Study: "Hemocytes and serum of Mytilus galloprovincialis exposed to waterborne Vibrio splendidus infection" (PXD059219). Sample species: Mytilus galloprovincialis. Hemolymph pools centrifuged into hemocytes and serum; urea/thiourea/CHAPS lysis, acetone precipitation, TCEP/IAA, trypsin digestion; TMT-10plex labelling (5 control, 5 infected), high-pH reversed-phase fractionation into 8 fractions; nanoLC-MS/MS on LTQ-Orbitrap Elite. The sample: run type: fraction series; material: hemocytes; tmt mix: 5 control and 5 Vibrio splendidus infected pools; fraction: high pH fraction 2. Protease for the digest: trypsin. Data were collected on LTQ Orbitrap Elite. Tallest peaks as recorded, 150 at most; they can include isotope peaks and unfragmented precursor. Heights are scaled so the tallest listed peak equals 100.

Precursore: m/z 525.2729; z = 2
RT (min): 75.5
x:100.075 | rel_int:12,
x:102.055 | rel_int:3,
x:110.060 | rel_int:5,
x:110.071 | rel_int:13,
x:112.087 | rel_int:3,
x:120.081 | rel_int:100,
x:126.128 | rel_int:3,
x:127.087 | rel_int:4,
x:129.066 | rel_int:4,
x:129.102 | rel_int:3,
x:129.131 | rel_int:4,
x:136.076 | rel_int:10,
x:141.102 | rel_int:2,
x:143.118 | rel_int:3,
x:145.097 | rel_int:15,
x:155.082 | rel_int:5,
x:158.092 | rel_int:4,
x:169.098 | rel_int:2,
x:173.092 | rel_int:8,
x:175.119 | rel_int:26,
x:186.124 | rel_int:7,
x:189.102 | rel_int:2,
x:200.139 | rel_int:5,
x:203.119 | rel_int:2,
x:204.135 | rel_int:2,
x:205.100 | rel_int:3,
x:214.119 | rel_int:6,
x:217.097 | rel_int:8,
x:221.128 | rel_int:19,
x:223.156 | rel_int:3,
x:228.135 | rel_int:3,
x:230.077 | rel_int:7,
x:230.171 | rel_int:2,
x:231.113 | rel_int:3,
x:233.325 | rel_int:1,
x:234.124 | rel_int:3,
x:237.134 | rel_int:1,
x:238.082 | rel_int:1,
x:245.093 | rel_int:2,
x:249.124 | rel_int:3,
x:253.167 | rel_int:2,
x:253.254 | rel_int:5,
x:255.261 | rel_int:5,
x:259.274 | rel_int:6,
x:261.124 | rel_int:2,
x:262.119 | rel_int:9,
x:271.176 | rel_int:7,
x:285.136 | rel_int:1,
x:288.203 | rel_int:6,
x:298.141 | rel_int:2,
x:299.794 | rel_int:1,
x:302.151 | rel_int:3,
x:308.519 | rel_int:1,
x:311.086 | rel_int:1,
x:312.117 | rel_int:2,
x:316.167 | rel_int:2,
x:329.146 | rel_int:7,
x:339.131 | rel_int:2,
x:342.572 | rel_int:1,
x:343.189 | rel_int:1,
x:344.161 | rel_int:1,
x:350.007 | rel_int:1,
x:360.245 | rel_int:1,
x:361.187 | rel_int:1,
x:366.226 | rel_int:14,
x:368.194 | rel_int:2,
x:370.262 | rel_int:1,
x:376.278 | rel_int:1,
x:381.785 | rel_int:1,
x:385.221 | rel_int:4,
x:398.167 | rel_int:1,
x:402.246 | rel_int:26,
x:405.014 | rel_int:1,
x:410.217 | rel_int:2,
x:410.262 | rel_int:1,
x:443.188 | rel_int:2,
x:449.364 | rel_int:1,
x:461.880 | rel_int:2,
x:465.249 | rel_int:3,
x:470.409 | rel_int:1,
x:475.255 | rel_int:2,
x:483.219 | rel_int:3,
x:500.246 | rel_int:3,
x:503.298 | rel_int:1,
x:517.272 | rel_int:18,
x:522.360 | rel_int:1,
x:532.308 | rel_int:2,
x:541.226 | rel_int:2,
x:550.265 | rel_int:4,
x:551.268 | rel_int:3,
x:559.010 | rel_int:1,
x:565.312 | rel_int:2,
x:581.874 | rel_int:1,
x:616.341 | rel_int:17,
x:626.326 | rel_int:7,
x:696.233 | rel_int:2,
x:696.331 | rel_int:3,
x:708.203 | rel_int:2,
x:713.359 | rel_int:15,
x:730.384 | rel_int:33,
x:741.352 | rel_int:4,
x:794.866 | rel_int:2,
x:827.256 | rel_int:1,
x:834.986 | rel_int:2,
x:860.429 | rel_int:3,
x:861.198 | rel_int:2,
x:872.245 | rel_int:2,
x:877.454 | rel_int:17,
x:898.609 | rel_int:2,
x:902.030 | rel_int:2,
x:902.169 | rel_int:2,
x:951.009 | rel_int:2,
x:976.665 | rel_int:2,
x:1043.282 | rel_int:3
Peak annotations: 175.119 = y1, 288.203 = y2, 402.246 = y3, 517.272 = y4, 616.341 = y5, 730.384 = y6, 877.454 = y7, 173.092 = b2, 158.092 = y1-NH3, 271.176 = y2-NH3, 385.221 = y3-NH3, 500.246 = y4-NH3, 713.359 = y6-NH3, 860.429 = y7-NH3, 155.082 = b2-H2O, 302.151 = b3-H2O, 145.097 = a2, 186.124 = NV-CO internal, 200.139 = NI-CO internal, 214.119 = NV internal, 221.128 = TF-CO internal, 228.135 = NI internal, 230.077 = DN internal, 231.113 = TF-H2O internal, 234.124 = FN-CO internal, 249.124 = TF internal, 262.119 = FN internal, 329.146 = NVD internal, 361.187 = FNV internal, 443.188 = NVDN internal, 112.087 = immonium R-NH3, 120.081 = immonium F
Sequence: ATFNVDNIR (confidence 0.99)
Modifications: none; Theoretical neutral mass: 1048.5302 Da; Precursor mass error: +1.0 ppm; Intensity explained: 63%; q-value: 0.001; From protein: T-complex protein 1 subunit theta (MGAL_10B079740, A0A8B6CDY5); Location: 195-203; Protein's organism: Mytilus galloprovincialis; Observed mass: 1048.531 Da; Residues the ladder does not order: A1-T2